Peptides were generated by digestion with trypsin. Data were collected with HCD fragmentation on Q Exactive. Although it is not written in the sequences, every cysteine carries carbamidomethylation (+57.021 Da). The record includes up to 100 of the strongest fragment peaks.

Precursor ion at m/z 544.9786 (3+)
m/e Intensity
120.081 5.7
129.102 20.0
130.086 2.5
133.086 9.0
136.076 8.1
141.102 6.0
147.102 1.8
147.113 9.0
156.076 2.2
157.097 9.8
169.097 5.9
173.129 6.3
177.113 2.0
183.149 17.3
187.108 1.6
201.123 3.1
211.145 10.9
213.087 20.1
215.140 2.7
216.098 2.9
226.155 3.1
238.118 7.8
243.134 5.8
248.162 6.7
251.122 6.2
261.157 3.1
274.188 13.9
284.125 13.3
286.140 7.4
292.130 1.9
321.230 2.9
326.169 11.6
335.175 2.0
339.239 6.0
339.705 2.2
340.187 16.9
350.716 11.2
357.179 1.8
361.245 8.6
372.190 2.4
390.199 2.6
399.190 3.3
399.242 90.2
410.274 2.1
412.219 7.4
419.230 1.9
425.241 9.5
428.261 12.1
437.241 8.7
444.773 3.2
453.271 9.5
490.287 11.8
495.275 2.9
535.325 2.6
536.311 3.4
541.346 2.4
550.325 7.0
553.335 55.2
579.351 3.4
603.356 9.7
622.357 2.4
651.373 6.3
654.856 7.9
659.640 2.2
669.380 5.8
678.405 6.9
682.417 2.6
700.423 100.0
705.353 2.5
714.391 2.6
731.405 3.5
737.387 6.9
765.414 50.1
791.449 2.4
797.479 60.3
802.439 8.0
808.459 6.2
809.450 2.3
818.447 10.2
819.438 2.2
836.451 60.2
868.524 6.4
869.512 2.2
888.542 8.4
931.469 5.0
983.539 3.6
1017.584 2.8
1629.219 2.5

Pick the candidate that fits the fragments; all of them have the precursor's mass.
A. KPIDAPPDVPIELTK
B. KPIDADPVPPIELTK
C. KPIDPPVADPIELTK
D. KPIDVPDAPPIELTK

D, sequence KPIDVPDAPPIELTK. Tally of matched b and y ions: 9 for A, 12 for B, 8 for C and 14 for D.

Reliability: confident, 99%
Interpreted peaks: 129.102 (y1-H2O), 130.086 (y1-NH3), 141.102 (internal-AP-CO), 147.113 (y1), 169.097 (internal-AP), 183.149 (internal-PI-CO), 211.145 (internal-PI), 213.087 (internal-PD), 215.140 (internal-LT), 226.155 (b2), 243.134 (internal-IE), 248.162 (y2), 284.125 (internal-PDA), 321.230 (b3-H2O), 326.169 (internal-PID), 339.239 (b3), 340.187 (internal-PIE), 350.716 (y6^2), 361.245 (y3), 399.242 (y7^2), 425.241 (internal-PIDV), 437.241 (b4-NH3), 453.271 (internal-PIEL), 490.287 (y4), 535.325 (b5-H2O), 536.311 (b5-NH3), 550.325 (internal-PPIEL), 553.335 (b5), 651.373 (internal-PPIELT), 682.417 (y6-H2O), 700.423 (y6), 765.414 (b7), 797.479 (y7), 808.459 (a8), 818.447 (b8-H2O), 836.451 (b8), 983.539 (y9)